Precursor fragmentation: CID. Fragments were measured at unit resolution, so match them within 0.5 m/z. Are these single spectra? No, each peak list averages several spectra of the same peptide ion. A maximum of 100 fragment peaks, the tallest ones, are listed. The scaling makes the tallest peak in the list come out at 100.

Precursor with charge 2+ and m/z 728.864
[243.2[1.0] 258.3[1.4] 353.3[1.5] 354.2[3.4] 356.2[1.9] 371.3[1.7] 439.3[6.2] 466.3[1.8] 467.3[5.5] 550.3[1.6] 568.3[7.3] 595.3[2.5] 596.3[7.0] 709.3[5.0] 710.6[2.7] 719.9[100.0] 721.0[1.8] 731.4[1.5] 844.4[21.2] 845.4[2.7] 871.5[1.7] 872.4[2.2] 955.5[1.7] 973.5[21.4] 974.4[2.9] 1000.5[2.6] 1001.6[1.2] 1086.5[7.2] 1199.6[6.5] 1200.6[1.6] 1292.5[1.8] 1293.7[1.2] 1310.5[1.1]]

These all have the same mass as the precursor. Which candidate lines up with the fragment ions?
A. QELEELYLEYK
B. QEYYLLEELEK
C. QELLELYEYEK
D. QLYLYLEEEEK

C
Match counts for b and y ions: 6 for A, 3 for B, 10 for C and 1 for D.

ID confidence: secure
Labelled peaks:
354.2 → b(3)-NH3
439.3 → y(3)
466.3 → b(4)-H2O
467.3 → b(4)-NH3
568.3 → y(4)
595.3 → b(5)-H2O
596.3 → b(5)-NH3
709.3 → b(6)-NH3
719.9 → p-H2O(2+)
844.4 → y(6)
845.4 → y(6)+i
871.5 → b(7)-H2O
872.4 → b(7)-NH3
955.5 → y(7)-H2O
973.5 → y(7)
974.4 → y(7)+i
1000.5 → b(8)-H2O
1086.5 → y(8)
1199.6 → y(9)
1200.6 → y(9)+i